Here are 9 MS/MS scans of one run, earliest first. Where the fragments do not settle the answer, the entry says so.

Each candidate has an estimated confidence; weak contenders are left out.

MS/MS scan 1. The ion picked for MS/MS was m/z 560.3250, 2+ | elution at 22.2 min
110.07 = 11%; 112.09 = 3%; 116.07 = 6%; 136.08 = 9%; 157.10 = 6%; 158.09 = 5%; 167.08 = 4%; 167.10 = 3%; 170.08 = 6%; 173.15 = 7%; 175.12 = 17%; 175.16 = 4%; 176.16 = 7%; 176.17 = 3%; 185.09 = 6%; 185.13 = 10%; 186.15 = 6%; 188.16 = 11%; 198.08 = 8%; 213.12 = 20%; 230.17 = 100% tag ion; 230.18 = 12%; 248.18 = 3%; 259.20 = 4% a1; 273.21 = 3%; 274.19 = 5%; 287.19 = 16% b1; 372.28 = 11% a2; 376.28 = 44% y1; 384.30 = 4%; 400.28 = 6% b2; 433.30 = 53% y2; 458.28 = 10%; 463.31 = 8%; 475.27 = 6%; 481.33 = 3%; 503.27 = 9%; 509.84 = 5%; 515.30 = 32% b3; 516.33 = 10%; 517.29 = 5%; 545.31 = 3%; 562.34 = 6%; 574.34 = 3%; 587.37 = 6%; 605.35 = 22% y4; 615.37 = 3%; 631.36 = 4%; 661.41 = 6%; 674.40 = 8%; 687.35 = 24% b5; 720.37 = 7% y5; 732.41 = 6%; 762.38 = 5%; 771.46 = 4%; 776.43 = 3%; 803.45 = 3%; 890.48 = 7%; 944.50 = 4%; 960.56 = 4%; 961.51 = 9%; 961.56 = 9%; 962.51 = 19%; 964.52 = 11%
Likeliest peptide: (+229.16)-GIDGN(+0.98)GK(+229.16)
ID confidence: high, 95%
Theoretical neutral mass: 1118.6337 Da
Cleavages seen: 5 of 6
Order not shown by the fragments: G4-N5

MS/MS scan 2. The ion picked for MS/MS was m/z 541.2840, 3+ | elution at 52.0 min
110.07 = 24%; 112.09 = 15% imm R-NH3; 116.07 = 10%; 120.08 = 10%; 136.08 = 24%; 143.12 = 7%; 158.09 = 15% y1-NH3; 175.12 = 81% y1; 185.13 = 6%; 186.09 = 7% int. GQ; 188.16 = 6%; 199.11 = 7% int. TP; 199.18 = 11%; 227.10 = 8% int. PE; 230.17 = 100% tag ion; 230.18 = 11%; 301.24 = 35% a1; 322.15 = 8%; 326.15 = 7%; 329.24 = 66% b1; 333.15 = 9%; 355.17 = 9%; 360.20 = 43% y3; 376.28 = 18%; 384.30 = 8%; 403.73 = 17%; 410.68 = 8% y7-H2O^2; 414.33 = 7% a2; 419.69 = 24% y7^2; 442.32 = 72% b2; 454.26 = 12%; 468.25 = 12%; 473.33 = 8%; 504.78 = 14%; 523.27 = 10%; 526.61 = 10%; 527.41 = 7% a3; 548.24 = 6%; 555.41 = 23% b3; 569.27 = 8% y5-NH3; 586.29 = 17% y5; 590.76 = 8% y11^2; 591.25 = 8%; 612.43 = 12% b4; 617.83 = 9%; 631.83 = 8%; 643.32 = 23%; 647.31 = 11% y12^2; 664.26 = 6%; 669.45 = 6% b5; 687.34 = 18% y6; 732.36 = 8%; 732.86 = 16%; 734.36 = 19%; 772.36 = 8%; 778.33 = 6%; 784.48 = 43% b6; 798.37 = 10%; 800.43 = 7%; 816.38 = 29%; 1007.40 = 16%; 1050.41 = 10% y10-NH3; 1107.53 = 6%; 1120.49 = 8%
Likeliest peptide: (+229.16)-VLIGGDETPEGQR with a sodium ion in place of a proton (+21.982 Da) (unlocalised)
ID confidence: high, 90%

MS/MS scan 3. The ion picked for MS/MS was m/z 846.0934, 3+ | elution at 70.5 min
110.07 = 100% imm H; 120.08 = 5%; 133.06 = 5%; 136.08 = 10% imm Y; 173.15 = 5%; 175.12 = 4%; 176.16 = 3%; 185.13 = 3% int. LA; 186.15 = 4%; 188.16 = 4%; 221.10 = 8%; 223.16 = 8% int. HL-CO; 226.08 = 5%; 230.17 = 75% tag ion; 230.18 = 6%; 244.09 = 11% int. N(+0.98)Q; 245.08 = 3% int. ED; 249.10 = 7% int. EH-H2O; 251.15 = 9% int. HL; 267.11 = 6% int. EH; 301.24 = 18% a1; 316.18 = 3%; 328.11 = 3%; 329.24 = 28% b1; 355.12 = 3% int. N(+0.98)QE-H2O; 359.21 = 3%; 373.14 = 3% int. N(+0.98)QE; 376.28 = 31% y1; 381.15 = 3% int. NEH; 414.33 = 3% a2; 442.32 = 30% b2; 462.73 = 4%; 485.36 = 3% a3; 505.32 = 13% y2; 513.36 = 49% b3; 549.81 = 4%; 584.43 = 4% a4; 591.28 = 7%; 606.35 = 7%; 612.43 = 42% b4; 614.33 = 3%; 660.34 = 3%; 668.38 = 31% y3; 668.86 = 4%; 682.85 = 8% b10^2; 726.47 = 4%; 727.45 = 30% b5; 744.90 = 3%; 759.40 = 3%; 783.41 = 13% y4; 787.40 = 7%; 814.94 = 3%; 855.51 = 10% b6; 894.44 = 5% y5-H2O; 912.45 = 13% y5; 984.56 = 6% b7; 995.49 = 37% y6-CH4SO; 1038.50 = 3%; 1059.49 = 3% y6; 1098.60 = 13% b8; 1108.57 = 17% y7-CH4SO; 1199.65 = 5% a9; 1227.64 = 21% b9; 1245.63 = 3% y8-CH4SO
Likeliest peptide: (+229.16)-VLAVN(+0.98)QENEHLM(+15.99)EDYEK(+229.16)
ID confidence: moderate, 70%
Lower-ranked matches: (+229.16)-VLAVNQ(+0.98)ENEHLM(+15.99)EDYEK(+229.16) (very low, 30%)
Too few site-determining ions to place the modification firmly.

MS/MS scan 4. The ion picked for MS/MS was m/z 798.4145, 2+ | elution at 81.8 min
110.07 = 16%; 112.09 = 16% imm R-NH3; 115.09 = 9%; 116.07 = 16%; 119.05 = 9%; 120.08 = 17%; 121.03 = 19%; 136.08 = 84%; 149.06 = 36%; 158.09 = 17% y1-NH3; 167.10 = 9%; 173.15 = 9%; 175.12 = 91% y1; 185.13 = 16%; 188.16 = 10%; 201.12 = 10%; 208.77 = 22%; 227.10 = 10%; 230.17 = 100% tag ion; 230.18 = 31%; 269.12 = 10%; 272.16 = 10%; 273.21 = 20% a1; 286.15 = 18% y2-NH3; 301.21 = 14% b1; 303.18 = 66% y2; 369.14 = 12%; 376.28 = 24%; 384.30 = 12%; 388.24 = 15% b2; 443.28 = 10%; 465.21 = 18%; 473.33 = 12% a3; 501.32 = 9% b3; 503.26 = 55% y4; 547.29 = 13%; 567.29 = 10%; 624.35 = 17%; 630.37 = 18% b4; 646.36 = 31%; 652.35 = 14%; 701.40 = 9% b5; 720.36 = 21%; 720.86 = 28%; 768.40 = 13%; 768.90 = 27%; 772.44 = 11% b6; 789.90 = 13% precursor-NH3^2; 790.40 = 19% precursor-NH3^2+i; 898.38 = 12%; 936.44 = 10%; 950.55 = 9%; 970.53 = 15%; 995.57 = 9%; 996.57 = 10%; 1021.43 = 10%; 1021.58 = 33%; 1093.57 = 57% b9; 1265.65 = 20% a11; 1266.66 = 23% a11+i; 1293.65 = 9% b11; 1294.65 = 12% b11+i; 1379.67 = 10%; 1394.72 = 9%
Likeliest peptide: (+229.16)-ASLEAAIADAEQR with a sodium ion in place of a proton (+21.982 Da); the site is not settled
ID confidence: high, 90%

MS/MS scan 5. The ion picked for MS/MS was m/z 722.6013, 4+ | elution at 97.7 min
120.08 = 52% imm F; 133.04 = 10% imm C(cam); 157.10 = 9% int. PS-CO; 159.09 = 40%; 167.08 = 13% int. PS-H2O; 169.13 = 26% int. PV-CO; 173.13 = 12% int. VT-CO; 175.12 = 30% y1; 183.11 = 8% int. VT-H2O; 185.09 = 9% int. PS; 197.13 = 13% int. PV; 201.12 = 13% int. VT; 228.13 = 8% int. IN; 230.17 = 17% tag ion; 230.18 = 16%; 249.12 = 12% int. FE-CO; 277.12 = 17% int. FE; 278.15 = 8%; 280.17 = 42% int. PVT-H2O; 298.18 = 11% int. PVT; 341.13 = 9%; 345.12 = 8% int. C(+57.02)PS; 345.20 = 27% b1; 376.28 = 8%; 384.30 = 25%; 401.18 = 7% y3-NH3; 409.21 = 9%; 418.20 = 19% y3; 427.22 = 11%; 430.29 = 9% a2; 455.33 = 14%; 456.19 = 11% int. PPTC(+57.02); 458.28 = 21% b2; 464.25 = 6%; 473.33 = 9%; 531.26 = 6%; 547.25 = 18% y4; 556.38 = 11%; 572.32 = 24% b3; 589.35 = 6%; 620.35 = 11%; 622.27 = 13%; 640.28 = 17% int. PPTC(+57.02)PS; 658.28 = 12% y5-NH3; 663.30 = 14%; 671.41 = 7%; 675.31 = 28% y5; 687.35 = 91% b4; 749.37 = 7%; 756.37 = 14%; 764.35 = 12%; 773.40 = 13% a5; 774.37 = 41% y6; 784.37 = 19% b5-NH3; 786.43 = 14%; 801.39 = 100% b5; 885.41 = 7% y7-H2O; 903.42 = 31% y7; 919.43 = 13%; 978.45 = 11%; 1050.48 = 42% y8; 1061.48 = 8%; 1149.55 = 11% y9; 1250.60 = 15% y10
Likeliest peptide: (+229.16)-DINDNPPTC(+57.02)PSPVTVFEVQENER selected as M+1
ID confidence: very high, 99%
Theoretical neutral mass: 2885.3704 Da
Cleavages seen: 14 of 22
Order not shown by the fragments: P6-V13, N21-E22

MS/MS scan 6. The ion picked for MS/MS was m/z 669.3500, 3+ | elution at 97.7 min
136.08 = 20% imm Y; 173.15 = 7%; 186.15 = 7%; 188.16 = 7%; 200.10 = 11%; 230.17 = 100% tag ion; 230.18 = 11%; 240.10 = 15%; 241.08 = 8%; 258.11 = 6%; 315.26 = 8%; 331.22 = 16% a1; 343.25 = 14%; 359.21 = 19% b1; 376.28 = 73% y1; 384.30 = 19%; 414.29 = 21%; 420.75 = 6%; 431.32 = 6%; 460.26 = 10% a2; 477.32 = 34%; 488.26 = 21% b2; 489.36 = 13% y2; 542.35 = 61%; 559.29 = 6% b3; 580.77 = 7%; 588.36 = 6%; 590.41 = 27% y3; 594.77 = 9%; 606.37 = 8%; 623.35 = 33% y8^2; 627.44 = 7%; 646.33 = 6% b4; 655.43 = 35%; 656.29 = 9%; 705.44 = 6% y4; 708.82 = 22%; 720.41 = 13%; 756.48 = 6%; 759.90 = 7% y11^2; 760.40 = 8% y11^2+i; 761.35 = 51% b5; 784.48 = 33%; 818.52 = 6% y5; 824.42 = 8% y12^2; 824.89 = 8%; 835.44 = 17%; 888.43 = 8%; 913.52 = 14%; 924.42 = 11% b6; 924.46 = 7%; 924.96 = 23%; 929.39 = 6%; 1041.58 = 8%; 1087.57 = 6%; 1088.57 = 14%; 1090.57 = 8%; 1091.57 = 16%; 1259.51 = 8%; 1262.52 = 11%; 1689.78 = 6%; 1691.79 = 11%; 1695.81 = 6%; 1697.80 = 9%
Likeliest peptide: (+229.16)-EEASDYLELDTIK(+229.16), carrying a sodium ion in place of a proton (+21.982 Da) at an undetermined site
ID confidence: high, 90%

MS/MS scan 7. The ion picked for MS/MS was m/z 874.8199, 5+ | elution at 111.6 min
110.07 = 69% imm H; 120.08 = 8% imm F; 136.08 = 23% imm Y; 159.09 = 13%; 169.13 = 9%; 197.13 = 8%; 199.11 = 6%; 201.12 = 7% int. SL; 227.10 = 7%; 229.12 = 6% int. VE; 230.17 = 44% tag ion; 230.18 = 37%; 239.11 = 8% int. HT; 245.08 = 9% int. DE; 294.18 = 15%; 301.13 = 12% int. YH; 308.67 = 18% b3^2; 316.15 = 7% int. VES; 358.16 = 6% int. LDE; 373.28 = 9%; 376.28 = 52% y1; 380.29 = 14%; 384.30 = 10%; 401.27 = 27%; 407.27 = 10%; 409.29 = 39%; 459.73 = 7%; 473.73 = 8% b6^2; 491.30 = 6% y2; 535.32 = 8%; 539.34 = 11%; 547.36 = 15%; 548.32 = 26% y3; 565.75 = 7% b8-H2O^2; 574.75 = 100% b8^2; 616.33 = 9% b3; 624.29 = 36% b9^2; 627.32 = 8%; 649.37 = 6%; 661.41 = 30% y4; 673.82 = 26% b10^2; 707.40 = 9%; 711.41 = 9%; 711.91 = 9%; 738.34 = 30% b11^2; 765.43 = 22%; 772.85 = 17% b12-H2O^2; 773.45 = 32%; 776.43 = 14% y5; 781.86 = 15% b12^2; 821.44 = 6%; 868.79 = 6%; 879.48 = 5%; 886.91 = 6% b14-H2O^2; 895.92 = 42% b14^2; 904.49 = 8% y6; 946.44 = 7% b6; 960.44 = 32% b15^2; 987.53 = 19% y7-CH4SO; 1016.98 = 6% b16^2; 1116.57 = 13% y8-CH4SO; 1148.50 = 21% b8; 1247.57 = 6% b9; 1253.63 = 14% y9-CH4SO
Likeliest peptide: (+229.16)-RDDSNESDVVESLDEIYHTGTFAQIHEM(+15.99)QDLGDK(+229.16) selected as M+2
ID confidence: high, 90%
Theoretical neutral mass: 4367.0541 Da
Cleavages seen: 16 of 33
Order not shown by the fragments: R1-D3, S4-E6, S7-D8, L13-D14, Y17-M28

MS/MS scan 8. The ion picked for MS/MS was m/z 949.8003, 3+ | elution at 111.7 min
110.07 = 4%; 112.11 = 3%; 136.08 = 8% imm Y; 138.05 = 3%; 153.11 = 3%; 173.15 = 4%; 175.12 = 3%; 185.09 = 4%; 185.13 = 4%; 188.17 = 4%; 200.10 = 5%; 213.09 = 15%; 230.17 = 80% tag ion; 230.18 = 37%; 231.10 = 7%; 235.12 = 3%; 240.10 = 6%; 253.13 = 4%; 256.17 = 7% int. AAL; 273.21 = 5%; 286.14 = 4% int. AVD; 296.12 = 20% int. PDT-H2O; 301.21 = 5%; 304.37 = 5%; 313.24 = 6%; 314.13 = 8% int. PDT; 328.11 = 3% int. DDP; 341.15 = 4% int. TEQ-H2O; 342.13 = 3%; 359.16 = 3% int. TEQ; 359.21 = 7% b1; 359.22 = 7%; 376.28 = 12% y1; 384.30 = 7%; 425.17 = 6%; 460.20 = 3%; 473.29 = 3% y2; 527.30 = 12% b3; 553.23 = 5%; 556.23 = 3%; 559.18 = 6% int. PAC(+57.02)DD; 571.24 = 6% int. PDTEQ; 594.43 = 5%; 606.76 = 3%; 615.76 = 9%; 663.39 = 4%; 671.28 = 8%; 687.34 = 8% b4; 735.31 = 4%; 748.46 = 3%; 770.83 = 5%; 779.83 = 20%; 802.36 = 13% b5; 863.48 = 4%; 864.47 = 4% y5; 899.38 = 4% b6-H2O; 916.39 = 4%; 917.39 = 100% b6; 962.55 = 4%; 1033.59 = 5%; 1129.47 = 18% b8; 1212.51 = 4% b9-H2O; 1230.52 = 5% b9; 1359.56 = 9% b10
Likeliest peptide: (+229.16)-EPAC(+57.02)DDPDTEQAALAAVDYIN(-17.03)K(+229.16)
ID confidence: low, 60%

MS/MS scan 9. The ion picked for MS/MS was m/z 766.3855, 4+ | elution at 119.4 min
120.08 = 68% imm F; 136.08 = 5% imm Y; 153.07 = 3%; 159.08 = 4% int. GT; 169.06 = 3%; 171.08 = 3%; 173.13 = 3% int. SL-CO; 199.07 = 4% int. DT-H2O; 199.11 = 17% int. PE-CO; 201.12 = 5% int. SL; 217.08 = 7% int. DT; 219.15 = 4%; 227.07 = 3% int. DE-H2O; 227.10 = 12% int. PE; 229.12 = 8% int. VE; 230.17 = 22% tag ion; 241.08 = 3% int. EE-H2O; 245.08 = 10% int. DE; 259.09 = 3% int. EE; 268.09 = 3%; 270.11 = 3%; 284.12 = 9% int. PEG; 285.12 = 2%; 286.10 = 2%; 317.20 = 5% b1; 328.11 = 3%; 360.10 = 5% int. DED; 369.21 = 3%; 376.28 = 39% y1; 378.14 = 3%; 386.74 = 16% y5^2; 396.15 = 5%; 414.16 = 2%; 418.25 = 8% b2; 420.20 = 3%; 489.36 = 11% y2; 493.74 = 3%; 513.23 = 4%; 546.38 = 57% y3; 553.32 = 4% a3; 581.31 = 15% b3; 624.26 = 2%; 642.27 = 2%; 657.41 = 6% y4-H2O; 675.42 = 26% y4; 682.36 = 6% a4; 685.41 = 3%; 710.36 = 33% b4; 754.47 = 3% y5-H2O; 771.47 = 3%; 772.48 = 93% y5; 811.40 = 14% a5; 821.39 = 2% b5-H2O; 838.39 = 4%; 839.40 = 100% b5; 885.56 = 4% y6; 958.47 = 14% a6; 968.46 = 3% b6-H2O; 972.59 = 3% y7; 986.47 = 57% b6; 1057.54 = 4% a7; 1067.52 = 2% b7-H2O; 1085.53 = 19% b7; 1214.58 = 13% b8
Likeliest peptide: (+229.16)-STYEEFVEGTGSLDEDTSLPEGLK(+229.16) selected as M+1
ID confidence: very high, 99%
Theoretical neutral mass: 3060.5069 Da
Cleavages seen: 15 of 23
Order not shown by the fragments: G9-T17

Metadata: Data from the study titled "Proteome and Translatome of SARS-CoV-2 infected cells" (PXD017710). The origin of the sample is Homo sapiens. Recorded for this sample: run type: fraction series; material: cells; fraction: 2. Peptides were produced with trypsin as the protease. Fragment spectra were generated by HCD and measured on Q Exactive HF.